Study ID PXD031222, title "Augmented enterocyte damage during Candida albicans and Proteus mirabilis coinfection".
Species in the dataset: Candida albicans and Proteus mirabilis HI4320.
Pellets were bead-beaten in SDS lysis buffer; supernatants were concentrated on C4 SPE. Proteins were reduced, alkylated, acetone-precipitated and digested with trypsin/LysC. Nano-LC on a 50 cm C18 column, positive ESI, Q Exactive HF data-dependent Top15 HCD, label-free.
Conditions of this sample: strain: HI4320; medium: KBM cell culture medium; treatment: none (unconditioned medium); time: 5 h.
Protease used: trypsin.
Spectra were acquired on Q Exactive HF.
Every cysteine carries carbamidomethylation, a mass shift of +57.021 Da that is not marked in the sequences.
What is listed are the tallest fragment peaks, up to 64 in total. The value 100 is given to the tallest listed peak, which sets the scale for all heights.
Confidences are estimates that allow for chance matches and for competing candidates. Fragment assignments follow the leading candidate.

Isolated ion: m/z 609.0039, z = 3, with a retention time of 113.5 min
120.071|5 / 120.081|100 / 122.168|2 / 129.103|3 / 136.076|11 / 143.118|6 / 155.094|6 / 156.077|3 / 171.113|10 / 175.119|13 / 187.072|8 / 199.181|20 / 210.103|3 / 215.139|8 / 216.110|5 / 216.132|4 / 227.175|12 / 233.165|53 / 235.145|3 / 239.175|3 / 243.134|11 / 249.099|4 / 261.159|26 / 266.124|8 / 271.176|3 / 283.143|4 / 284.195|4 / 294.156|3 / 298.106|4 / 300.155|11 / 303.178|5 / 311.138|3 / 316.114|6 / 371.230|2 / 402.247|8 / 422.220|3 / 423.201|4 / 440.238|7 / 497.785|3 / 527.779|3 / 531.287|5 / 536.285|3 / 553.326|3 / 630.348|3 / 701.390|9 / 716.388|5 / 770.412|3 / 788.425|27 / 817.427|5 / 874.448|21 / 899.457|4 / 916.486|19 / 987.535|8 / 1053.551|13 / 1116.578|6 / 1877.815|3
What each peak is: y1 175.119, y3 402.247, y4 531.287, y5 630.348, y6 701.390, y7 788.425, y8 916.486, y9 1053.551, b2 261.159, y2-NH3 271.176, y7-H2O 770.412, y8-NH3 899.457, b15-NH3++ 817.427, a2 233.165, int(AV-CO) 143.118, int(AV) 171.113, int(EG) 187.072, int(LL-CO) 199.181, int(LE-CO) 215.139, int(LL) 227.175, int(LE) 243.134, int(HQ) 266.124, int(GVH) 294.156, int(LEG) 300.155, int(EGVH) 423.201, immonium F 120.081
Best hit: FLLLEGVHQSAVENLR (confidence 99%)
Chemical formula: C82H133N23O24
Calculated monoisotopic mass: 1823.9894 Da
Precursor mass error: +0.3 ppm
Cleavages seen: 9 of 15
From protein: D-3-phosphoglycerate dehydrogenase (serA, B4F0P9)
Protein's organism: Proteus mirabilis
Stretches of unproven order: F1-L2, L3-V7, N14-L15